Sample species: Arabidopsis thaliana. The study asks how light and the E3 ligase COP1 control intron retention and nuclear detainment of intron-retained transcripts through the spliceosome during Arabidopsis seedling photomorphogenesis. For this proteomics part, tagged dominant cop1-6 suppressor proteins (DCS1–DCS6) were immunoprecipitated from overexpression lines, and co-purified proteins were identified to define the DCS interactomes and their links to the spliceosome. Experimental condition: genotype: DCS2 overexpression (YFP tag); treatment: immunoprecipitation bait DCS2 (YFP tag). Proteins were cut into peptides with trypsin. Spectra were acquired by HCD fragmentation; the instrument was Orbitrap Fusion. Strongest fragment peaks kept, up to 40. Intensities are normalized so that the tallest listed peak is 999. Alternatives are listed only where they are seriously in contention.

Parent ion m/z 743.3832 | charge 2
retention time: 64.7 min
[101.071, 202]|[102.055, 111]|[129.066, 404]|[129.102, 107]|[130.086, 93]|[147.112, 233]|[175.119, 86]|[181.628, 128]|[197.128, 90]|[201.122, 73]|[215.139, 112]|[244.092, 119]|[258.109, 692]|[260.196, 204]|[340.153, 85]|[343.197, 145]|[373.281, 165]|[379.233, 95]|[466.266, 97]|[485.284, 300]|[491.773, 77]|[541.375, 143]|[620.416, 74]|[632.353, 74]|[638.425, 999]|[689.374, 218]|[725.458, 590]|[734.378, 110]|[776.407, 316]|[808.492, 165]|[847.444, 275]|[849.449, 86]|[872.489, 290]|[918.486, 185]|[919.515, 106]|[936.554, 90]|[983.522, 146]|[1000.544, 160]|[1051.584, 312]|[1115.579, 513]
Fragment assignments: y1 = 147.112, y2 = 260.196, y3 = 373.281, y5 = 541.375, y6 = 638.425, y7 = 725.458, y8 = 872.489, y9 = 1000.544, y10 = 1115.579, b2 = 129.066, b3 = 258.109, y1-18 = 129.102, y1-17 = 130.086, y8-64 = 808.492, y9-64 = 936.554, y9-17 = 983.522, y9-18^2+ = 491.773, y10-64 = 1051.584, a2 = 101.071, p-18^2+ = 734.378, internal-DQ = 244.092, internal-PPAL = 379.233, immonium E = 102.055
Putative peptide: GAEIDQM[Oxidation]SPPALLK - very high
Modifications: oxidation on M7
Chemical formula: C64H108N16O22S
Theoretical neutral mass: 1484.7545 Da
Precursor mass error: -1.8 ppm
Bond coverage: 11 of 13
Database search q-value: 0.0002
Precursor neutral mass: 1484.752 Da
Cleavage: one end was not made by the enzyme
Order not fixed by the main ion series: G1-A2, P10-A11